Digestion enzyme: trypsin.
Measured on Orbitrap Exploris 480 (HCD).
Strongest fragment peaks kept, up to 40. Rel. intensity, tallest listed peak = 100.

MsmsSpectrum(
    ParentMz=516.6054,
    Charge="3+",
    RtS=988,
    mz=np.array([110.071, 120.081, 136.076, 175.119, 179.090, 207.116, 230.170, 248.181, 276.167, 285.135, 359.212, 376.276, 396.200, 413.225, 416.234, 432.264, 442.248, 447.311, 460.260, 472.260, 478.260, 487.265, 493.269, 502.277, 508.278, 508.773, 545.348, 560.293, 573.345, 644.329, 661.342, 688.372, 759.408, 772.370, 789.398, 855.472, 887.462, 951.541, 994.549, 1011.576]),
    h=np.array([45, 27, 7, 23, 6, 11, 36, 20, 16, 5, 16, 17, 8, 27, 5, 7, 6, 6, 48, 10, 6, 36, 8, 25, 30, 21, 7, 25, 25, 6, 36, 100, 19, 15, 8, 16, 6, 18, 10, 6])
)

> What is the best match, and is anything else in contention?
[TMT6plex]-ETLDAQTFHTR (0.99)

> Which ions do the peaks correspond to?
175.119 is y1 +R; 276.167 is y2 +T; 413.225 is y3 +H; 207.116 is y3 2+; 560.293 is y4 +F; 661.342 is y5 +T; 789.398 is y6 +Q; 359.212 is b1 +[TMT6plex]-E; 460.260 is b2 +T; 573.345 is b3 +L; 688.372 is b4 +D; 759.408 is b5 +A; 887.462 is b6 +Q; 396.200 is y3-NH3; 772.370 is y6-NH3; 442.248 is b2-H2O; 432.264 is a2; 545.348 is a3; 285.135 is int FH; 110.071 is H immonium; 120.081 is F immonium; 230.170 is tag ion

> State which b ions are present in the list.
b1, b2, b3, b4, b5 and b6.

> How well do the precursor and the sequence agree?
theoretical_mz=516.6054; error=+0.1 ppm.